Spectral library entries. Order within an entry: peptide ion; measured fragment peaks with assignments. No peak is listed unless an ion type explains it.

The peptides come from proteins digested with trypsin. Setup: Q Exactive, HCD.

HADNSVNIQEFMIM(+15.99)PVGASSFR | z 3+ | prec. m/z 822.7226
175.119; 7 y1
197.128; 4 int PV
200.139; 3 int NI-CO
207.113; 4 int SF-CO
209.103; 6 b2
228.134; 3 int NI
235.107; 4 int SF
242.150; 4 int IQ
249.123; 2 int EF-CO
254.149; 3 int PVG
258.108; 11 int QE
261.126; 4 int IM(+15.99)
277.118; 2 int EF
369.661; 4 b7 2+
371.192; 3 int IQE
392.166; 3 int MIM(+15.99)
405.176; 4 int QEF
409.219; 3 y3
410.719; 7 y8 2+
426.203; 9 b8 2+
438.173; 4 b4
484.238; 3 y9 2+
490.234; 4 b9 2+
496.251; 6 y4
507.194; 3 b5-H2O
525.205; 7 b5
546.241; 5 b10-NH3 2+
554.754; 20 b10 2+
567.287; 4 y5
606.261; 7 b6-H2O
624.271; 8 b6
624.310; 20 y6
628.287; 5 b11 2+
721.288; 3 b7-NH3
723.377; 7 y7
738.315; 26 b7
802.421; 4 y8-H2O
803.408; 4 y8-NH3
820.430; 100 y8
834.372; 3 b8-NH3
851.399; 23 b8
903.467; 15 y9-CH4SO
967.466; 13 y9
979.457; 8 b9
1016.552; 9 y10-CH4SO
1080.551; 6 y10
1091.479; 2 b10-NH3
1108.501; 18 b10
1147.594; 6 y11-CH4SO
1211.590; 4 y11
1238.544; 2 b11-NH3
1255.569; 11 b11
1294.662; 5 y12-CH4SO
1358.646; 3 y12
1386.611; 9 b12
1423.707; 3 y13-CH4SO
ID confidence: 98%

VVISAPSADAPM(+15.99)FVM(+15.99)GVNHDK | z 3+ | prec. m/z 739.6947
171.149; 100 a2
199.144; 100 b2
238.118; 24 int SAP-H2O
256.129; 14 int SAP
262.139; 8 y2
274.103; 8 int SAD
312.228; 12 b3
345.140; 5 int SADA
371.155; 56 int PSAD
371.228; 5 int VISA
381.249; 12 b4-H2O
399.198; 13 y3
442.193; 35 int PSADA
452.286; 7 b5-H2O
513.241; 20 y4
621.800; 15 y11-CH4SO 2+
653.799; 20 y11 2+
657.317; 8 y12-CH4SO 2+
669.331; 21 y6
689.317; 5 y12 2+
689.818; 7 y12 2+ M+1
752.368; 13 y7-CH4SO
816.366; 19 y7
842.392; 21 y16-CH4SO 2+
851.437; 7 y8-CH4SO
874.392; 25 y16 2+
874.893; 31 y16 2+ M+1
915.435; 9 y8
998.501; 6 y9-CH4SO
1062.503; 9 y9
1145.542; 5 y10-CH4SO
1242.593; 42 y11-CH4SO
1306.591; 34 y11
1313.629; 10 y12-CH4SO
1377.627; 7 y12
1428.657; 6 y13-CH4SO
ID confidence: 99%

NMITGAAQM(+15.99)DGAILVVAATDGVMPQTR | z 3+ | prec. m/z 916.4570
199.144; 5 int VV
213.159; 9 int LV
218.095; 16 a2
226.118; 10 int PQ
242.149; 5 int GAI
246.090; 26 b2
276.166; 10 y2
359.174; 23 b3
460.222; 8 b4
484.251; 15 y4-NH3
501.277; 100 y4
588.283; 6 b6
632.318; 32 y5
731.387; 5 y6
788.409; 36 y7
903.435; 17 y8
1004.482; 21 y9
1075.520; 21 y10
1146.553; 21 y11
1177.497; 25 b12
1245.621; 15 y12
1290.581; 13 b13
1344.691; 7 y13
ID confidence: 85%
Could also be: NM(+15.99)ITGAAQMDGAILVVAATDGVMPQTR - 10%

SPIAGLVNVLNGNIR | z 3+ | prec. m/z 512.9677
157.097; 6 a2
158.093; 3 y1-NH3
172.071; 5 int NG
175.119; 20 y1
183.149; 7 int PI-CO
185.092; 7 b2
185.165; 5 int LV-CO
186.124; 8 int VN-CO
200.140; 3 int LN-CO
211.144; 3 int PI
213.160; 3 int LV
214.118; 9 int VN
228.134; 4 int LN
242.150; 6 int IAG
271.176; 5 y2-NH3
280.165; 3 b3-H2O
282.181; 4 int PIA
286.114; 5 int NGN
288.203; 4 y2
298.176; 6 b3
339.202; 4 int PIAG
341.219; 4 a4
369.214; 6 b4
385.221; 3 y3-NH3
399.199; 3 int LNGN
402.246; 3 y3
408.225; 4 b5-H2O
426.234; 10 b5
452.287; 5 int PIAGL
459.267; 26 y4
511.324; 12 a6
521.309; 6 b6-H2O
539.319; 29 b6
551.355; 3 int PIAGLV
556.283; 14 y5-NH3
573.310; 100 y5
610.393; 3 a7
620.376; 3 b7-H2O
638.387; 15 b7
669.366; 5 y6-NH3
686.394; 51 y6
734.419; 5 b8-H2O
735.404; 7 b8-NH3
752.429; 19 b8
785.461; 8 y7
834.473; 3 b9-NH3
851.501; 7 b9
899.507; 5 y8
ID confidence: 99%

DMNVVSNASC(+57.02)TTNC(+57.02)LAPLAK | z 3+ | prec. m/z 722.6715
157.133; 7 int LA-CO
169.097; 6 int AP
183.149; 9 int PL-CO
185.128; 15 int LA
186.087; 4 int NA
186.124; 16 int NV-CO
200.139; 7 y2-H2O
201.123; 8 y2-NH3
202.082; 14 int SN
211.144; 10 int PL
214.118; 12 int NV
216.098; 5 int TN
218.150; 29 y2
219.080; 47 a2
246.090; 5 int MN
247.074; 34 b2
273.118; 9 int SNA
275.080; 5 int NC(+57.02)
282.181; 15 int LAP
301.150; 4 int VSN
313.187; 5 int NVV
331.234; 7 y3
343.107; 5 b3-H2O
345.159; 6 int MNV
361.117; 67 b3
372.187; 5 int VSNA
428.286; 100 y4
432.191; 15 a4
460.185; 30 b4
499.324; 30 y5
559.255; 7 b5
612.407; 16 y6
616.295; 4 y11-NH3 2+
772.438; 16 y7
831.367; 4 b8
886.481; 15 y8
987.529; 22 y9
1088.576; 11 y10
1248.609; 8 y11
1335.640; 6 y12
ID confidence: 99%